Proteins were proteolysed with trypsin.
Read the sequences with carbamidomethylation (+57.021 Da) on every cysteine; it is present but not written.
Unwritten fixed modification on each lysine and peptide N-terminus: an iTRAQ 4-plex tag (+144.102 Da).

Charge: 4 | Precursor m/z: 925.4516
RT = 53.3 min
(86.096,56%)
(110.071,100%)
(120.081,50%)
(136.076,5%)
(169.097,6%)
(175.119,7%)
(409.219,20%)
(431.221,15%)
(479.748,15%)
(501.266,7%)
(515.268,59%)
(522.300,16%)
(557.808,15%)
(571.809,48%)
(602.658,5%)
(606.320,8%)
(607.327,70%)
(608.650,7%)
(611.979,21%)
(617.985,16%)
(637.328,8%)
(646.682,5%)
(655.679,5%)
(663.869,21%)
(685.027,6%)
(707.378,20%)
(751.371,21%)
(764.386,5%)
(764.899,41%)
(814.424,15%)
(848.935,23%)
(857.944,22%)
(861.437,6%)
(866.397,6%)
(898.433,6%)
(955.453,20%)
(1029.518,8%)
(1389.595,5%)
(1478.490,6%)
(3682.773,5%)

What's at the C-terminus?
R, that is, arginine.

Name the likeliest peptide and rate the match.
1) ENRPGYPAIAISDVSHISCVGNDFGFNDIFSR: 99%

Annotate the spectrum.
imm(L/I): 86.096
imm(H): 110.071
imm(F): 120.081
imm(Y): 136.076
int. PA: 169.097
y(1): 175.119
y(3): 409.219
b(6) 2+: 431.221
b(7) 2+: 479.748
b(8) 2+: 515.268
y(4): 522.300
b(9) 2+: 571.809
b(10) 2+: 607.327
b(16) 3+: 617.985
y(5): 637.328
b(17) 3+: 655.679
b(11) 2+: 663.869
b(12) 2+: 707.378
y(6): 751.371
b(13) 2+: 764.899
b(14) 2+: 814.424
b(15)-H2O 2+: 848.935
b(15) 2+: 857.944
b(6): 861.437
y(7): 898.433
y(8): 955.453
b(8): 1029.518

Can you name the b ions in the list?
b6, b7, b8, b9, b10, b11, b12, b13, b14, b15, b16 and b17.

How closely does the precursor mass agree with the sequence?
Theory gives m/z 925.4499; the error is then +1.8 ppm.

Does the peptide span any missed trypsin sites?
Zero.